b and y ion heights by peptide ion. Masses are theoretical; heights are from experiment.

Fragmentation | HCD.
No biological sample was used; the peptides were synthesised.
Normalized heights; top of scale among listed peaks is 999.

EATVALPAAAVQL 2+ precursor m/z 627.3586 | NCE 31
132.10 250 y1
201.09 212 b2
260.16 926 y2
302.13 287 b3
359.23 147 y3
401.20 164 b4
430.27 56 y4
472.24 470 b5
501.30 58 y5
585.32 368 b6
669.39 999 y7
753.41 91 b8
782.48 100 y8
824.45 211 b9
853.51 29 y9
895.49 296 b10
994.56 65 b11

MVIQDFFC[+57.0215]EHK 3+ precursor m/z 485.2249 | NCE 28
147.11 122 y1
231.12 327 b2
284.17 88 y2
360.66 63 y5²⁺
434.19 44 y6²⁺
491.71 59 y7²⁺
555.74 390 y8²⁺
573.24 220 y4
612.28 999 y9²⁺
661.81 330 y10²⁺
720.31 228 y5
867.38 183 y6
982.41 539 y7
1110.47 110 y8

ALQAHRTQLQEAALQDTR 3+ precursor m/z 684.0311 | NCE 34
175.12 161 y1
185.13 177 b2
276.17 999 y2
313.19 161 b3
339.20 33 b6²⁺
384.22 53 b4
389.72 29 b7²⁺
391.19 64 y3
453.75 272 b8²⁺
510.29 118 b9²⁺
519.25 143 y4
521.28 44 b5
574.32 130 b10²⁺
632.34 201 y5
638.84 189 b11²⁺
674.36 156 b12²⁺
677.38 45 b6
703.37 313 y6
709.88 105 b13²⁺
765.41 173 y13²⁺
774.41 401 y7
778.43 35 b7
833.93 303 y14²⁺
869.45 539 y15²⁺
903.45 332 y8
906.49 78 b8
933.48 516 y16²⁺
1019.57 62 b9
1031.51 189 y9
1144.60 56 y10
1276.68 36 b11
1347.71 27 b12
1373.70 39 y12

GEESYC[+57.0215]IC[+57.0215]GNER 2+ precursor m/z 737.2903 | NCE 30
175.12 343 y1
187.07 621 b2
316.11 102 b3
475.23 202 y4
635.26 999 y5
748.34 637 y6
908.37 967 y7
1071.43 210 y8
1158.47 204 y9

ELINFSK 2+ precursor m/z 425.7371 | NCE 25
147.11 70 y1
234.14 238 y2
243.13 78 b2
304.67 188 y5²⁺
361.22 14 y6²⁺
381.21 299 y3
495.26 999 y4
608.34 637 y5
721.42 32 y6

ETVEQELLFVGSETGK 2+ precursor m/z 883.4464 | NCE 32
147.11 140 y1
204.13 151 y2
231.10 313 b2
305.18 318 y3
330.17 153 b3
434.22 165 y4
459.21 120 b4
521.26 148 y5
578.28 999 y6
587.27 91 b5
677.35 514 y7
716.31 101 b6
824.41 734 y8
829.39 72 b7
937.50 488 y9
1050.58 301 y10
1179.63 285 y11
1307.68 166 y12